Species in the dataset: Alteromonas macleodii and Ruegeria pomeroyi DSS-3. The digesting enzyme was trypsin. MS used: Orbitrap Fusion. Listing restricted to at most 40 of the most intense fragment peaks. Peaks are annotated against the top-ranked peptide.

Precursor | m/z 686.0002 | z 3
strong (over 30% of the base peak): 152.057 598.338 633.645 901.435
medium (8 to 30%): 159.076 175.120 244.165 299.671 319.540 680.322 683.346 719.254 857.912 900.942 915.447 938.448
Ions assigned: 159.076 = b2+, 299.671 = y5++, 598.338 = y5+, 680.322 = prec-NH3+++, 683.346 = y12++, 900.942 = y16++, 915.447 = y8+
Proposed peptides:
* TGPSNYAHGKQETSPQPRT 90%
Chemical formula: C86H134N28O31; Matched intensity: 30%; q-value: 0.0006; Source protein: Sulfite reductase (SPO2633, Q5LQ63); Position in protein: 86-104; Residues the ladder does not order: T1-G2, S4-A7, H8-Q11, E12-S14, P15-T19